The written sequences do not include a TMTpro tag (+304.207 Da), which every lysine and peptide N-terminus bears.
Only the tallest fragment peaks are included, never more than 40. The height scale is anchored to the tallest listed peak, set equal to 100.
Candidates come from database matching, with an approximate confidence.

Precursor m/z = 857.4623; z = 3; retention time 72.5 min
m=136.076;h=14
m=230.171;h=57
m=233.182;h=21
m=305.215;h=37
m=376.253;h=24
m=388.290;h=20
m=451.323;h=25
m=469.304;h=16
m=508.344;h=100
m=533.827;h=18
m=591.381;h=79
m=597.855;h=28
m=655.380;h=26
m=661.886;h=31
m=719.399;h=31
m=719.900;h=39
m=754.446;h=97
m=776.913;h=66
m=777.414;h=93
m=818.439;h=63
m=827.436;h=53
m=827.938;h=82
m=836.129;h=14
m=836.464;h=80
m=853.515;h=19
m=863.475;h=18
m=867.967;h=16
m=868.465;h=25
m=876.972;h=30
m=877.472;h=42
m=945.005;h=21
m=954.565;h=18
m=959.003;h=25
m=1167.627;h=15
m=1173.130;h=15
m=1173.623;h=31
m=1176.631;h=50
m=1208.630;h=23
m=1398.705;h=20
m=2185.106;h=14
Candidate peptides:
* AKEEQQDDTVYM(ox)GK: 99%
Molecular formula: C92[13C]21H183N21[15N]6O37S | Theoretical neutral mass: 2569.3516 Da | Error: +5.3 ppm | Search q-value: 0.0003 | Organism: Mus musculus | Measured neutral mass: 2569.365 Da
Annotated peaks:
- 451.323: y1
- 508.344: y2
- 655.380: y3
- 818.439: y4
- 376.253: b1
- 469.304: b3++
- 533.827: b4++
- 597.855: b5++
- 661.886: b6++
- 719.399: b7++
- 776.913: b8++
- 827.436: b9++
- 876.972: b10++
- 591.381: y3-CH4SO
- 754.446: y4-CH4SO
- 853.515: y5-CH4SO
- 954.565: y6-CH4SO
- 867.967: b10-H2O++
- 868.465: b10-NH3++
- 836.129: precursor-CH4SO+++
- 136.076: immonium Y
- 305.215: tag ion
- 719.900: b7++ iso1
- 777.414: b8++ iso1
- 827.938: b9++ iso1
- 877.472: b10++ iso1

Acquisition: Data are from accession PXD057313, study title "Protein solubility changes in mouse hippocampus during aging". Organism(s): Mus musculus. The sample: run type: fraction series; material: hippocampus; fraction: 40. The proteins had been digested by trypsin. Fragmentation: HCD; instrument: Orbitrap Exploris 480.